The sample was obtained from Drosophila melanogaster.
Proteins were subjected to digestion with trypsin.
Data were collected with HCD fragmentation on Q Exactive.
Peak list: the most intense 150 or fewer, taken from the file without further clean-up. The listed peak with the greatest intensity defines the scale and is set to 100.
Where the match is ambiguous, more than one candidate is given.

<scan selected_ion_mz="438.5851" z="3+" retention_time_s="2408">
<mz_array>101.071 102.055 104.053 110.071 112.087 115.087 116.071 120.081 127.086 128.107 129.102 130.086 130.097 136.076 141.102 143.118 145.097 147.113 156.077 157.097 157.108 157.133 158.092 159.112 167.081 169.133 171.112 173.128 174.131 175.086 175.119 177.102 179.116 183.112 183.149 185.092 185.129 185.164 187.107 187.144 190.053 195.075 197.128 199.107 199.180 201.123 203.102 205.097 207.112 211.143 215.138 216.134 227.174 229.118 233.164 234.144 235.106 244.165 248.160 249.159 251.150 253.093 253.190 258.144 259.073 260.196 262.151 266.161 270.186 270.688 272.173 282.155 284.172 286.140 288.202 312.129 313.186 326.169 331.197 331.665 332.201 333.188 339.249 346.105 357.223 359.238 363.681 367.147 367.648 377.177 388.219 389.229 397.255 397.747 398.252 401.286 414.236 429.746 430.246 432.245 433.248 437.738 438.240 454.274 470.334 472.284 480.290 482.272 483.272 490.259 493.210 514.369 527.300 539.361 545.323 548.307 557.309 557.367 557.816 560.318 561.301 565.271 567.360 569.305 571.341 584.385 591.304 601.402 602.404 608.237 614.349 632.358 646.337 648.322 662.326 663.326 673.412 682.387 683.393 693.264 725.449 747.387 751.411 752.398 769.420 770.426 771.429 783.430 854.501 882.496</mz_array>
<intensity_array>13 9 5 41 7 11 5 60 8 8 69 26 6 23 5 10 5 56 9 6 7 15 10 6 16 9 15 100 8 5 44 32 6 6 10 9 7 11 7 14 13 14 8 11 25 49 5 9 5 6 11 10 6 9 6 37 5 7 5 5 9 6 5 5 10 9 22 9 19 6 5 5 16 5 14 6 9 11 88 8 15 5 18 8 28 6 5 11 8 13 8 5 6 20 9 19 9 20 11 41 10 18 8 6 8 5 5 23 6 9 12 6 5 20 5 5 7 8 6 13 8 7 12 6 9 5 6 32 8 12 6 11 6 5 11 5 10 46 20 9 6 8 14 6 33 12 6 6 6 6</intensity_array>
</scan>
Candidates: {"SIRPIDSLTPSK": "near certain, 99%"}
Share of listed intensity explained: 42%; Observed mass: 1312.733 Da; Stretches of unproven order: S1-I2
Fragment ions:
y1 +K	147.113
y2 +S	234.144
y3 +P	331.197
y4 +T	432.245
y5 +L	545.323
y6 +S	632.358
y7 +D	747.387
b2 +SI	201.123
b3 +R	357.223
b3(2+)	179.116
b4 +P	454.274
b5 +I	567.360
b6 +D	682.387
b7 +S	769.420
b8 +L	882.496
y1-18	129.102
y1-17	130.086
y2-18	216.134
y3-18	313.186
y3-18(2+)	157.097
y4-18	414.236
y6-18	614.349
y10-18(2+)	548.307
b2-18	183.112
b6-17(2+)	333.188
b7-18	751.411
b7-17	752.398
a2	173.128
a5	539.361
int. TPS	286.140
int. PID	326.169
int. RPID	482.272
Imm-R-17	112.087
a2 13C	174.131
y3 13C	332.201
y4 13C	433.248
int. RPID 13C	483.272
b6 13C	683.393
b7 13C	770.426
b7 13C2	771.429